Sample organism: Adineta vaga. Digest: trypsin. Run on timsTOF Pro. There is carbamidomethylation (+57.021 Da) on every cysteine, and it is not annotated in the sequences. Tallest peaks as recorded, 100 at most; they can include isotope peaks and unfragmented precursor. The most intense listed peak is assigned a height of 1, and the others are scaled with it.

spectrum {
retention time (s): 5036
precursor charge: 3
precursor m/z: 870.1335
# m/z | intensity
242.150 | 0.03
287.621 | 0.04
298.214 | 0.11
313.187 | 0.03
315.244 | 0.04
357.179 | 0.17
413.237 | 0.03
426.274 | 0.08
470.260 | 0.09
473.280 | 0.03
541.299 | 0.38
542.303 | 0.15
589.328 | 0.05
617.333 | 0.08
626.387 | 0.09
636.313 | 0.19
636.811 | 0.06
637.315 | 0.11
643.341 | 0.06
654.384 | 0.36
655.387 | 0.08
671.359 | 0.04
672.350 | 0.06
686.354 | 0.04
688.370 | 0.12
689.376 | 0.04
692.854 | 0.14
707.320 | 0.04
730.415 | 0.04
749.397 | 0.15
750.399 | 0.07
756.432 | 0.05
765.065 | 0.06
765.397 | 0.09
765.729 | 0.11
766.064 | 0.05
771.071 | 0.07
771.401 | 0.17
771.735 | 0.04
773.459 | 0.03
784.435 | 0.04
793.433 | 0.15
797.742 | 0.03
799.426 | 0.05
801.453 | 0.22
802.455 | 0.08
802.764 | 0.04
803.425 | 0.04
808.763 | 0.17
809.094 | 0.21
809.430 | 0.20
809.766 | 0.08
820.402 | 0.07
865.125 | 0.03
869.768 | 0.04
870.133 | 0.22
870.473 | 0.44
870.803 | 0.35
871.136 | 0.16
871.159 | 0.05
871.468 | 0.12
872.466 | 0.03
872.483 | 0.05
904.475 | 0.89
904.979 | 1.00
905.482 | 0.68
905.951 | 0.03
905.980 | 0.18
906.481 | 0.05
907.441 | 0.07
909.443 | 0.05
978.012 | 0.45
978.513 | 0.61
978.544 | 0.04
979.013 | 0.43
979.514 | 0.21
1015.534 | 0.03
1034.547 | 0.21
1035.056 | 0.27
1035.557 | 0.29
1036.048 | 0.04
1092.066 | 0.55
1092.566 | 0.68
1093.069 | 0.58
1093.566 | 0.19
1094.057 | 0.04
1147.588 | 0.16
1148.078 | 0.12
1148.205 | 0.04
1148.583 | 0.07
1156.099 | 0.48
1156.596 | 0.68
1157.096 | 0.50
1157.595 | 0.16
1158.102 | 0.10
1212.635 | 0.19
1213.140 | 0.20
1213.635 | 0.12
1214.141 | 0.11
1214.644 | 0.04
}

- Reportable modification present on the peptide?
  No.

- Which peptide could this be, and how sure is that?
  AIIQDLFPNVLLPEHDYGELRR
Probability correct: 99%

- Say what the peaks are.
  y15²⁺ M+1	904.98
y15²⁺	904.48
y18²⁺ M+1	1092.57
y15²⁺ M+2	905.48
y19²⁺ M+1	1156.60
y16²⁺ M+1	978.51
y18²⁺ M+2	1093.07
y18²⁺	1092.07
y19²⁺ M+2	1157.10
y19²⁺	1156.10
y16²⁺	978.01
prec³⁺ M+1	870.47
y16²⁺ M+2	979.01
b5	541.30
b6	654.38
prec³⁺ M+2	870.80
y17²⁺ M+2	1035.56
y17²⁺ M+1	1035.06
b7	801.45
prec³⁺	870.13
y16²⁺ M+3	979.51
y20³⁺ M+1	809.09
y17²⁺	1034.55
y20³⁺ M+2	809.43
y20²⁺ M+1	1213.14
y20²⁺	1212.64
y18²⁺ M+3	1093.57
y10²⁺	636.31
y15²⁺ M+3	905.98
y20³⁺	808.76
y19³⁺ M+1	771.40
int(IQD)	357.18
prec³⁺ M+3	871.14
y19²⁺ M+3	1157.60
y19-NH3²⁺	1147.59
y12²⁺	749.40
y6	793.43
b5 M+1	542.30
y11²⁺	692.85
y20²⁺ M+2	1213.64
y20²⁺ M+3	1214.14
b3	298.21
int(IIQD)	470.26
a6	626.39
b4	426.27
b6 M+1	655.39
b7 M+1	802.46
y20³⁺ M+3	809.77
y19³⁺	771.07
y10²⁺ M+1	636.81
b7-NH3	784.44
y19³⁺ M+2	771.74
a7	773.46
int(IQ)	242.15